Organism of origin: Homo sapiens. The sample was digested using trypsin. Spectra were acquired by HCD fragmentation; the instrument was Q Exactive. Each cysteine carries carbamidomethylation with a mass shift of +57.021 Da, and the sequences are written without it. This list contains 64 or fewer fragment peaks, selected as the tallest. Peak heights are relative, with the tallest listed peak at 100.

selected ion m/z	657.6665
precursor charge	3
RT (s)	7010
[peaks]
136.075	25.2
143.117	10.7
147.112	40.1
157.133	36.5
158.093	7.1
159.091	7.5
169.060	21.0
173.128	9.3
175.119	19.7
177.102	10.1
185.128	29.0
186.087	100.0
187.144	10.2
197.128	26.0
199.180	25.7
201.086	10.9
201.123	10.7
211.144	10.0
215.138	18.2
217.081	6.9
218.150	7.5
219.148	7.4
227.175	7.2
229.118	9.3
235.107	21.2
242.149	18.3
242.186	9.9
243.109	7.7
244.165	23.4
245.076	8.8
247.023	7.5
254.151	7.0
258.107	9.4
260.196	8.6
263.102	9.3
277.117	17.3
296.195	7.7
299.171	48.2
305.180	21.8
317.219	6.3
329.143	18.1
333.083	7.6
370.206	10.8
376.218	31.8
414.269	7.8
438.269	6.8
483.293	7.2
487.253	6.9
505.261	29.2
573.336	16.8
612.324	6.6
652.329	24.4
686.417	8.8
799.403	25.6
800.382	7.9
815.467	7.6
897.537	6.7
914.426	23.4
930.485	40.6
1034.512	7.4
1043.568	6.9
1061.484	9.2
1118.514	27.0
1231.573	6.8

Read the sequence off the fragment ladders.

The 3+ precursor at m/z 657.6665 corresponds to a neutral mass of 1969.978 Da.

From a start of water plus a proton (19.018), the y ions read from the C-terminal end:
y1 147.112: +128.094 = K
y2 218.150: +71.038 = A
y3 305.180: +87.030 = S
y4 376.218: +71.038 = A
y5 505.261: +129.043 = E
y6 652.329: +147.068 = F
y7 799.403: +147.074 = F
y8 914.426: +115.023 = D
y9 1061.484: +147.058 = F
y10 1118.514: +57.030 = G
Remaining mass between the last y ion and MH+: 852.47 = an unassigned stretch

b series read N-terminus first; origin at a proton (1.007):
b2 186.087: +185.080 = a gap (could be A + N, or G + Q, in either order)
b3 299.171: +113.084 = L/I
b5 483.293: +184.122 = a gap (could be A + L/I, in either order)

Joining the ladders at b 483.293 and y 1118.514: 370.19 = an unassigned stretch

From these steps alone: [185.080]L[184.122][370.19]GFDFFEASAK. L stands for leucine or isoleucine, which have the same mass.

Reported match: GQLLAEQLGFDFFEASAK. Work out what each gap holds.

185.080 Da is GQ, whose residues add up to 185.080.
184.122 Da is LA, whose residues add up to 184.121.
370.19 Da is EQL, whose residues add up to 370.185.
Calculated mass 1969.979 Da; observed 1969.978 Da.

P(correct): 0.99
Ions assigned:
mz,ion
186.09,b2+
299.17,b3+
147.11,y1+
157.13,LA-CO internal
376.22,y4+
505.26,y5+
185.13,LA internal
1118.51,y10+
199.18,LL-CO internal
799.40,y7+
652.33,y6+
914.43,y8+
305.18,y3+
235.11,FD-CO internal
169.06,b2-NH3+
242.15,QL internal
329.14,AEQ internal
277.12,FE internal
201.09,AE internal
201.12,y2-NH3+
258.11,EQ internal
263.10,FD internal
1061.48,y9+
218.15,y2+
227.18,LL internal
483.29,b5+
158.09,a2+
487.25,y5-H2O+